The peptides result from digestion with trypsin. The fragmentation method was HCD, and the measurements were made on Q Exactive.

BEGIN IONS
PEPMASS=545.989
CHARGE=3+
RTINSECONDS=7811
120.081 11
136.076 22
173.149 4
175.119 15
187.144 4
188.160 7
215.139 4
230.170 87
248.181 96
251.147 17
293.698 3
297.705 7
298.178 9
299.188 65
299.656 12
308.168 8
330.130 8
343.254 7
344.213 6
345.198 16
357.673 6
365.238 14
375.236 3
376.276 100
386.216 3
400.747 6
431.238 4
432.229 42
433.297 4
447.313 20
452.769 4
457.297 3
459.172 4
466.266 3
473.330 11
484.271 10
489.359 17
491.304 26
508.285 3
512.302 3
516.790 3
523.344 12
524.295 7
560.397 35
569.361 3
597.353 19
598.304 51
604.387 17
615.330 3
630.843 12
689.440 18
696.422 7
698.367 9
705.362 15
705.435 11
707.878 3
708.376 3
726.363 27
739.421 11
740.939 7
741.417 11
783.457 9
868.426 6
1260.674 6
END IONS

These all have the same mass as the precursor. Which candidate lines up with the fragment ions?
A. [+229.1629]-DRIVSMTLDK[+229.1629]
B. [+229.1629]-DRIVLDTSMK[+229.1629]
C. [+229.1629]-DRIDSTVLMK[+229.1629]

A.

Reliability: high, 99%
Marked peaks: y1 at 376.276, intact tag at 230.170, y2 at 491.304, b3-NH3 at 597.353, y3 at 604.387, b1 at 345.198, b9²⁺ at 630.843, y4 at 705.435, b2-NH3 at 484.271, b5-NH3 at 783.457, b4-NH3 at 696.422, y4-H2O²⁺ at 344.213, b9 at 1260.674, b5²⁺ at 400.747, b7²⁺ at 516.790, b6²⁺ at 466.266